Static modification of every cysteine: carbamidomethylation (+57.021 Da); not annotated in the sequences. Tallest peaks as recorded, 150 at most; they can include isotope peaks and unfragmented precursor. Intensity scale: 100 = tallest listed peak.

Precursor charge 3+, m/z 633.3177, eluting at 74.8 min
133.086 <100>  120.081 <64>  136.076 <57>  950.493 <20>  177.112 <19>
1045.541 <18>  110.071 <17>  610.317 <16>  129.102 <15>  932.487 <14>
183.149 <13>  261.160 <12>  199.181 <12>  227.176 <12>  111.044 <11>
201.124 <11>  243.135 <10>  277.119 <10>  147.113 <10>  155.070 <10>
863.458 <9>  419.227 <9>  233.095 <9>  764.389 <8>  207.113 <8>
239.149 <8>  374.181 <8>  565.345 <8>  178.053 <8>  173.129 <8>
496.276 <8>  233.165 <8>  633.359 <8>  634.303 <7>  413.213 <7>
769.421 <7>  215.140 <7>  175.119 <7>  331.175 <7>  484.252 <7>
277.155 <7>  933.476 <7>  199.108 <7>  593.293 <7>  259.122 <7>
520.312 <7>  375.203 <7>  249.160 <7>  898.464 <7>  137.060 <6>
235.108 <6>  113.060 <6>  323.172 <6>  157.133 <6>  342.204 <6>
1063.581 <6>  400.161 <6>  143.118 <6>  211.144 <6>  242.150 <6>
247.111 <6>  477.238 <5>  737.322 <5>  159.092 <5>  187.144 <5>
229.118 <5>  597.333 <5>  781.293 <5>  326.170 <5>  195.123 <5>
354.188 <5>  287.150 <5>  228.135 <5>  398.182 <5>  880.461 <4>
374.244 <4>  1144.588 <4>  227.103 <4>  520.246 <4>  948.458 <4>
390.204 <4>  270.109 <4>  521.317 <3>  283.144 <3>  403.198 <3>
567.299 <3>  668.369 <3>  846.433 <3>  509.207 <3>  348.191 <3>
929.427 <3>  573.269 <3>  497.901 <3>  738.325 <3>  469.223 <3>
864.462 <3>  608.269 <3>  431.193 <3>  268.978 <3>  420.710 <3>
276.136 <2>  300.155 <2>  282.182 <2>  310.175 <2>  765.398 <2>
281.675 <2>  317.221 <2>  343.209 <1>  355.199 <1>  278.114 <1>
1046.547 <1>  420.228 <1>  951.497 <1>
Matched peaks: y_1 = 147.11, y_3 = 413.21, y_3 2+ = 207.11, y_4 = 484.25, y_5 = 597.33, y_6 = 668.37, y_7 = 769.42, y_8 = 898.46, y_9 = 1045.54, y_10 = 1144.59, b_2 = 278.11, y_1-H2O = 129.10, y_6-NH3 2+ = 326.17, y_8-H2O = 880.46, b_5-NH3 = 608.27, b_6-NH3 = 737.32, int LEV = 342.20, int SFL = 348.19, int FLE = 390.20, int SFLE = 477.24, H immonium = 110.07, F immonium = 120.08, Y immonium = 136.08, int LEV isotope = 343.21, b_6-NH3 isotope = 738.33, y_9 isotope = 1046.55
Proposed sequence: YNSFLEVFETALAHEK
Reliability: 95%
Monoisotopic mass: 1896.9258 Da | Bonds covered: 10 of 15 | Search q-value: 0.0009 | Observed mass: 1896.931 Da | Specificity: one end was not made by the enzyme

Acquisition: Proteolytic enzyme: trypsin. The peptides were measured on Orbitrap Exploris 480.